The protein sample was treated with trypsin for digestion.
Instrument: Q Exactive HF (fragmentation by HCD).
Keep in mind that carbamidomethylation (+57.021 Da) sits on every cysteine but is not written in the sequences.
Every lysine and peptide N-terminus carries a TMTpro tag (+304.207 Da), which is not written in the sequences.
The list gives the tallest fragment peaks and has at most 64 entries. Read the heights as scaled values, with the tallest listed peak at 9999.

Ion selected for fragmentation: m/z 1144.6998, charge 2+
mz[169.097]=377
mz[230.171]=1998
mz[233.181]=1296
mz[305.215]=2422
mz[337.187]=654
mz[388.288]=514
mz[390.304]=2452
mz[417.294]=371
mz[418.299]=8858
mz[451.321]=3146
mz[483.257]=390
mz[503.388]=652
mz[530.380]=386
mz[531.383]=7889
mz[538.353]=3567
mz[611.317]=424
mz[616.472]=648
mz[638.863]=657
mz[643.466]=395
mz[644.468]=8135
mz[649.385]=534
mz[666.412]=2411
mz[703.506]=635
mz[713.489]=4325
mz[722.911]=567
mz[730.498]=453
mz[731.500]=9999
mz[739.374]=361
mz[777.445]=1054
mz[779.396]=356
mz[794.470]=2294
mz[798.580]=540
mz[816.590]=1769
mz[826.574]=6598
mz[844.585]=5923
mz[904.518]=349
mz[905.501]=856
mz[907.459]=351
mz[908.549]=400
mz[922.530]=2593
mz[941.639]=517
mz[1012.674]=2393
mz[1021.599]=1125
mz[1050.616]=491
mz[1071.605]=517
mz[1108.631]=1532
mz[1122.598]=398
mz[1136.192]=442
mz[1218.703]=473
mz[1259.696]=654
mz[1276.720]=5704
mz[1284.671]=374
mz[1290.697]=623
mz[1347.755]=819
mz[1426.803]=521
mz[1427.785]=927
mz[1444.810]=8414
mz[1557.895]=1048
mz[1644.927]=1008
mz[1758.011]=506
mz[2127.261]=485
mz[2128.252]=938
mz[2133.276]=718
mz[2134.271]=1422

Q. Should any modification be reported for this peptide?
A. No, none to report.

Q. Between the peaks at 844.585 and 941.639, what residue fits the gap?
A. Subtraction gives 97.054, which matches the residue mass of proline (P) (97.053).

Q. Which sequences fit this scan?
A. LLLSLPAPASVQQQSK
Estimated probability: 99%

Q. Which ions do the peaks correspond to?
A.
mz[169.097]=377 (internal-PA)
mz[230.171]=1998 (unassigned)
mz[233.181]=1296 (unassigned)
mz[305.215]=2422 (tag ion)
mz[337.187]=654 (internal-PAPA)
mz[388.288]=514 (unassigned)
mz[390.304]=2452 (a1)
mz[417.294]=371 (unassigned)
mz[418.299]=8858 (b1)
mz[451.321]=3146 (y1)
mz[483.257]=390 (internal-PASVQ)
mz[503.388]=652 (a2)
mz[530.380]=386 (unassigned)
mz[531.383]=7889 (b2)
mz[538.353]=3567 (y2)
mz[611.317]=424 (internal-PASVQQ)
mz[616.472]=648 (a3)
mz[638.863]=657 (y9^2)
mz[643.466]=395 (unassigned)
mz[644.468]=8135 (b3)
mz[649.385]=534 (y3-17)
mz[666.412]=2411 (y3)
mz[703.506]=635 (a4)
mz[713.489]=4325 (b4-18)
mz[722.911]=567 (y11^2)
mz[730.498]=453 (unassigned)
mz[731.500]=9999 (b4)
mz[739.374]=361 (unassigned)
mz[777.445]=1054 (y4-17)
mz[779.396]=356 (unassigned)
mz[794.470]=2294 (y4)
mz[798.580]=540 (unassigned)
mz[816.590]=1769 (a5)
mz[826.574]=6598 (b5-18)
mz[844.585]=5923 (b5)
mz[904.518]=349 (y5-18)
mz[905.501]=856 (y5-17)
mz[907.459]=351 (unassigned)
mz[908.549]=400 (unassigned)
mz[922.530]=2593 (y5)
mz[941.639]=517 (b6)
mz[1012.674]=2393 (b7)
mz[1021.599]=1125 (y6)
mz[1050.616]=491 (unassigned)
mz[1071.605]=517 (unassigned)
mz[1108.631]=1532 (y7)
mz[1122.598]=398 (unassigned)
mz[1136.192]=442 (parent-17^2)
mz[1218.703]=473 (unassigned)
mz[1259.696]=654 (y9-17)
mz[1276.720]=5704 (y9)
mz[1284.671]=374 (unassigned)
mz[1290.697]=623 (unassigned)
mz[1347.755]=819 (y10)
mz[1426.803]=521 (y11-18)
mz[1427.785]=927 (y11-17)
mz[1444.810]=8414 (y11)
mz[1557.895]=1048 (y12)
mz[1644.927]=1008 (y13)
mz[1758.011]=506 (y14)
mz[2127.261]=485 (unassigned)
mz[2128.252]=938 (unassigned)
mz[2133.276]=718 (unassigned)
mz[2134.271]=1422 (unassigned)

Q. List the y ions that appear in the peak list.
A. y1, y2, y3, y4, y5, y6, y7, y9, y10, y11, y12, y13 and y14.

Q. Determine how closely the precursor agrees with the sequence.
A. Calculated m/z 1144.6953 implies an error of +3.9 ppm.